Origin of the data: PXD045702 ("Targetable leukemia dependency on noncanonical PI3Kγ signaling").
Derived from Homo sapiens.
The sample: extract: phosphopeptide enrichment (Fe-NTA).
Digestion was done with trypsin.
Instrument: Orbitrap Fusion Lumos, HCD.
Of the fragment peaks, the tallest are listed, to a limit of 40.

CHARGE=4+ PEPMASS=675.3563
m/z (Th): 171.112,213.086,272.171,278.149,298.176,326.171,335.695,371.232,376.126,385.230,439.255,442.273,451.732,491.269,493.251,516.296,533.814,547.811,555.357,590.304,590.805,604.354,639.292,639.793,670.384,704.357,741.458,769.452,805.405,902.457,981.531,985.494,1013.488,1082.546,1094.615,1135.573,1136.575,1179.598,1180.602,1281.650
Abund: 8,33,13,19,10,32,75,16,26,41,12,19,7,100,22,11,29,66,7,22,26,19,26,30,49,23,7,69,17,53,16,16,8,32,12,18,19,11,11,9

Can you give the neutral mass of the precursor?
Multiplying (m/z − 1.00728) by 4 gives a neutral mass of 2697.396 Da.

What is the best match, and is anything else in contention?
(tmtpro)-HLDVPDIIITPPT(ph)PTGMMLPR
Match probability: 99%
Other possibilities: none

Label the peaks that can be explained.
b6^2 = 491.269, b3^2 = 335.695, b4 = 769.452, b7^2 = 547.811, y8 = 902.457, b3 = 670.384, b4^2 = 385.230, PD internal = 213.086, y10-H3PO4 = 1082.546, PDI internal = 326.171, y11^2 isotope = 639.793, y11^2 = 639.292, y11-H3PO4^2 isotope = 590.805, PPT(ph) internal = 376.126, y6 = 704.357, y9-H3PO4^2 = 493.251, y11-H3PO4^2 = 590.304, b8^2 = 604.354, b1 = 442.273, y7 = 805.405, y9-H3PO4 = 985.494, b6 = 981.531, y2 = 272.171, PDII internal = 439.255, b7 = 1094.615, y4 = 516.296, y11-H3PO4 isotope = 1180.602, y11-H3PO4 = 1179.598, y8^2 = 451.732, a4 = 741.458, b2 = 555.357

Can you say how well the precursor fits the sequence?
Calculated m/z: 675.3563; error: 0.0 ppm.

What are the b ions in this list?
b1, b2, b3, b4, b6, b7 and b8.